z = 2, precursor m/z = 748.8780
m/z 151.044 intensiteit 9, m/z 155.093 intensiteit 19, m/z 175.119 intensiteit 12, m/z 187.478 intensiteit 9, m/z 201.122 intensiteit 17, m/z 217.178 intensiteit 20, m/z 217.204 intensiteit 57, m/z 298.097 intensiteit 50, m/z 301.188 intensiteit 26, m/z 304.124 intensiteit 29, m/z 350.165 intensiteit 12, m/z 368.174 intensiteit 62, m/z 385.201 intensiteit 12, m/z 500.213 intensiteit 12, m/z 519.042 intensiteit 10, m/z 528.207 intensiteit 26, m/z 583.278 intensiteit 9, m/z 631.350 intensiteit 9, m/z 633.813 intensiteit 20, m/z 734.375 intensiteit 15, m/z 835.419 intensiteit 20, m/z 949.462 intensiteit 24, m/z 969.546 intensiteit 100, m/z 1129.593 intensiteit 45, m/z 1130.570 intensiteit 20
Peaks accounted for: 175.119 y(1) +R; 631.350 y(5); 969.546 y(8) +PIQ; 368.174 b(3) +MVH; 528.207 b(4) +C(cam); 350.165 b(3)-H2O; 500.213 a(4); 298.097 HC(cam) internal
Ranking: {"MVHC(cam)PIQTQVQR": 0.90}
Mods: carbamidomethylation on C4; Calculated monoisotopic mass: 1495.7388 Da; Error: +1.8 ppm; Intensity explained: 44%; Order not fixed by the main ion series: M1-H3, P5-Q7, T8-Q11

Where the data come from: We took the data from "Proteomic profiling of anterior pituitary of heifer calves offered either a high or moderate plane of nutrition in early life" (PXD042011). Sample: Bos taurus. Frozen pituitary tissue was bead-homogenised and the protein extracted, then digested with the PreOmics iST kit. Label-free LC-MS/MS used an M-Class UPLC coupled to a Q Exactive HF-X in random order. Proteins were quantified with MaxQuant. Sample conditions: material: anterior pituitary; treatment: high plane of nutrition; time: 21 weeks of age. Proteolysis was carried out with trypsin. The spectra were recorded with HCD fragmentation.